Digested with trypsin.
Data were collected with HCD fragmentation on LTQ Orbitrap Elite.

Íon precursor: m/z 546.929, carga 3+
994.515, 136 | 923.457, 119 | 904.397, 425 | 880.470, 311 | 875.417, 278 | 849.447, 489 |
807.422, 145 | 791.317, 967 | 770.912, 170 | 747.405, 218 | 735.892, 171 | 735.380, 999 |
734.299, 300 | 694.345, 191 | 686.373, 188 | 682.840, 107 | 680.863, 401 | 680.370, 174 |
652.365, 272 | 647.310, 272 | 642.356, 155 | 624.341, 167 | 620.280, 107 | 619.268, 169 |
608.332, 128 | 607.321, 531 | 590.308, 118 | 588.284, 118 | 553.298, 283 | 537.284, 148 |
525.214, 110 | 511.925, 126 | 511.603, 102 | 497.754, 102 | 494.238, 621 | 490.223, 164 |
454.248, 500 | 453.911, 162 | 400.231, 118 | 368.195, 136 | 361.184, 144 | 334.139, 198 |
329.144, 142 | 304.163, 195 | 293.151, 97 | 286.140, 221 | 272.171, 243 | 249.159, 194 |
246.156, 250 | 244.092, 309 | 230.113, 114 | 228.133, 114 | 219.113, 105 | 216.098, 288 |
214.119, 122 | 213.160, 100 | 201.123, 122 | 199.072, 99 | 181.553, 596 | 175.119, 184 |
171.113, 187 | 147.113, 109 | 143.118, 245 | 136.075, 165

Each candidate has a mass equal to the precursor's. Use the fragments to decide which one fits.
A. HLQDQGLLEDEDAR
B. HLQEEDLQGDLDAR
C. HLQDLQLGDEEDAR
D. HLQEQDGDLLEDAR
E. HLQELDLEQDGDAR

Answer: C
b and y ions matched to peaks: 6 for A, 3 for B, 13 for C, 4 for D and 4 for E.

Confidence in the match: very strong, 99%
Fragment annotation: 175.119: y1+, 246.156: y2+, 361.184: y3+, 490.223: y4+, 619.268: y5+, 734.299: y6+, 791.317: y7+, 904.397: y8+, 494.238: b4+, 607.321: b5+, 304.163: b5++, 735.380: b6+, 368.195: b6++, 286.140: int(LGD)